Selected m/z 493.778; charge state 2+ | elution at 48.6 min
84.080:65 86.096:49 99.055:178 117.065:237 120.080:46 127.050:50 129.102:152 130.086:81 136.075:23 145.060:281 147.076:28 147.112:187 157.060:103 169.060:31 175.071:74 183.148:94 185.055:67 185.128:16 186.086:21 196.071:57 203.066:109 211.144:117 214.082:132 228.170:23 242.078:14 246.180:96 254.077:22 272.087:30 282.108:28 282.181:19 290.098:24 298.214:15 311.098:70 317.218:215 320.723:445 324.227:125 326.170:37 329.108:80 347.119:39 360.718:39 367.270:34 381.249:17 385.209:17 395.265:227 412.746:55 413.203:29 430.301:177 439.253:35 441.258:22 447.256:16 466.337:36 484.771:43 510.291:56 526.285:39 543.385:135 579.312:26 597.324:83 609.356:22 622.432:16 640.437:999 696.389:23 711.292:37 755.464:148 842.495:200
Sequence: GSSDPLLAVK
Estimated confidence: 0.99
Close rivals: none
Formula: C43H75N11O15 | Theoretical neutral mass: 985.5444 Da | Explained intensity: 84% | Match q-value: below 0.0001 | Neutral mass: 985.541 Da
Peak assignments:
y1: 147.112
y2: 246.180
y3: 317.218
y4: 430.301
y5: 543.385
y6: 640.437
y6^2: 320.723
y7: 755.464
y8: 842.495
b2: 145.060
b4: 347.119
y1-H2O: 129.102
y1-NH3: 130.086
y2-H2O: 228.170
y8-H2O^2: 412.746
b2-H2O: 127.050
b3-H2O: 214.082
b4-H2O: 329.108
a2: 117.065
p-H2O^2: 484.771
internal-SS-CO: 147.076
internal-SS-H2O: 157.060
internal-SS: 175.071
internal-PL-CO: 183.148
internal-SD-H2O: 185.055
internal-LA: 185.128
internal-SD: 203.066
internal-PL: 211.144
internal-SSD-H2O: 272.087
internal-SSD: 290.098
internal-LLA: 298.214
internal-PLL: 324.227
internal-DPL: 326.170
internal-PLLA: 395.265
internal-SDPL: 413.203
internal-DPLL: 439.253
K-NH3 immonium: 84.080
L/I immonium: 86.096

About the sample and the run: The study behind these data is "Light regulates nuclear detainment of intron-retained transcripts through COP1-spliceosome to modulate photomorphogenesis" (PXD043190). Sample from Arabidopsis thaliana. Recorded for this sample: genotype: DCS2 overexpression (YFP tag); treatment: immunoprecipitation bait DCS2 (YFP tag). Proteins were subjected to digestion with trypsin. How were the spectra acquired? On Orbitrap Fusion, using HCD.